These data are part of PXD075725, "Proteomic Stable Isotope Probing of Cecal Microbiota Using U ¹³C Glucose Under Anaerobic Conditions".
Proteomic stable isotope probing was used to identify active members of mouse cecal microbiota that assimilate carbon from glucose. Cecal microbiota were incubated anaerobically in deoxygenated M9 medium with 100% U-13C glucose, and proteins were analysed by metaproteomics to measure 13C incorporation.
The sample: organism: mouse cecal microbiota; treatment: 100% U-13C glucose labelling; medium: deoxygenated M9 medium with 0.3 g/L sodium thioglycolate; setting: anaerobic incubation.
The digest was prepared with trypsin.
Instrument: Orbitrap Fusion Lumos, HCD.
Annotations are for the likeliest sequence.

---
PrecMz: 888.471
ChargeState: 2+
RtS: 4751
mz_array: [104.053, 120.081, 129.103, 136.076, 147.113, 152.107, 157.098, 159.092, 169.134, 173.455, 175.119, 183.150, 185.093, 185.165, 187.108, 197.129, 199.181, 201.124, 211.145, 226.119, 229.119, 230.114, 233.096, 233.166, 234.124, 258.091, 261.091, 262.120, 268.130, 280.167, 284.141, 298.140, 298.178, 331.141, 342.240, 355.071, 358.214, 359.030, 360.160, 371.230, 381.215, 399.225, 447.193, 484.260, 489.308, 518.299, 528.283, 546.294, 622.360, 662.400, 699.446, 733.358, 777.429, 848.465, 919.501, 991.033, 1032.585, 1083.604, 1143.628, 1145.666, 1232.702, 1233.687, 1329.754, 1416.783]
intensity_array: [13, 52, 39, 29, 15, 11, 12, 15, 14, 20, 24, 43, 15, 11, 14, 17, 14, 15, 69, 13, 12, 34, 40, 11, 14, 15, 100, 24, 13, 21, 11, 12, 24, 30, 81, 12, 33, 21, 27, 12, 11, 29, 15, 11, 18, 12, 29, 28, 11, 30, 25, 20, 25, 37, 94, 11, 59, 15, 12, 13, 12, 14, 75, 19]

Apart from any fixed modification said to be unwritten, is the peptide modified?
No, there is none to report.

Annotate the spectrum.
175.12 (y1) | 662.40 (y5) | 777.43 (y6) | 848.47 (y7) | 919.50 (y8) | 1032.59 (y9) | 1145.67 (y10) | 1232.70 (y11) | 1329.75 (y12) | 1416.78 (y13) | 261.09 (b2) | 360.16 (b3) | 447.19 (b4) | 233.10 (a2) | 280.17 (internal PSL-H2O) | 298.18 (internal PSL) | 104.05 (imm M) | 120.08 (imm F)

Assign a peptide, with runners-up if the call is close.
MEVSPSLLAADFLNLR (prob. 99%)